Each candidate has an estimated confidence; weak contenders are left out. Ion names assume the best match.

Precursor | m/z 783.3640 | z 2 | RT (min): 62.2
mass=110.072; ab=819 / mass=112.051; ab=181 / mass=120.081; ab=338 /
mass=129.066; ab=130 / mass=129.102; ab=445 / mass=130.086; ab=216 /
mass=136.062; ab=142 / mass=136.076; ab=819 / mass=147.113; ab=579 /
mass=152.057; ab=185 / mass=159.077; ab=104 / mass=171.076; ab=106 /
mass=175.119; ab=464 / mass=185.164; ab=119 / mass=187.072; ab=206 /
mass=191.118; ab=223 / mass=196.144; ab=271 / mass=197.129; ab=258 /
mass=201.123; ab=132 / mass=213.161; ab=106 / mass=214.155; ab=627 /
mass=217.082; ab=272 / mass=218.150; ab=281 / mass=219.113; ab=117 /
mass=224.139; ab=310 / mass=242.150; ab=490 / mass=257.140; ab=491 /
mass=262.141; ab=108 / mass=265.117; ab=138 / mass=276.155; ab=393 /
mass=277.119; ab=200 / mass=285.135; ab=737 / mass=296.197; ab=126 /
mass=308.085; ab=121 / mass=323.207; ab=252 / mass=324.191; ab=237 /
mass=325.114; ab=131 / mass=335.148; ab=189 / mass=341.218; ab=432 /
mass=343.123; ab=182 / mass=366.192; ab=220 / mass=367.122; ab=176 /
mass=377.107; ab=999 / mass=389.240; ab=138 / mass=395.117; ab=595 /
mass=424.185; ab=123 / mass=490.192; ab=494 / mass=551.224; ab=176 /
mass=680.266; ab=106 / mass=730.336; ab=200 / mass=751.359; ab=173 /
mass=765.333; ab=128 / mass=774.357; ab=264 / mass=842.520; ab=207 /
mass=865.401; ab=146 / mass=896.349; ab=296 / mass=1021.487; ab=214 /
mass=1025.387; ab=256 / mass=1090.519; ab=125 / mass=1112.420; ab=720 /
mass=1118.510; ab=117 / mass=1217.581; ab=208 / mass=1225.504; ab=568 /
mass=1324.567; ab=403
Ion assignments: y1 (175.119), a2 (214.155), b2-H2O (224.139), b2 (242.150), b3-H2O (323.207), b3-NH3 (324.191), y2 (335.148), b3 (341.218), y4 (551.224), y5 (680.266), prec-H2O^2+ (774.357), y7 (896.349), y8 (1025.387), y9 (1112.420), y10 (1225.504), y11 (1324.567)
Leading candidate: QLVLSESEESEC[+57.0215]R, probability 99%
Calculated monoisotopic mass: 1564.7039 Da
Mass error: +6.1 ppm
Bond coverage: 9 of 12
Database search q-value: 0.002
Precursor neutral mass: 1564.713 Da
Residues whose order the peaks leave open: Q1-L2, S7-E8, S10-E11

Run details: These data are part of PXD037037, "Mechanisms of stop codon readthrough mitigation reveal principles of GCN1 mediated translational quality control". The study's record names Caenorhabditis elegans and Homo sapiens. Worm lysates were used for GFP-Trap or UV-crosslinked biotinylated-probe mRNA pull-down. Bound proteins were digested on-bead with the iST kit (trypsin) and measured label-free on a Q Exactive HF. The proteins were cleaved with trypsin. MS/MS on Q Exactive HF, fragmentation by HCD.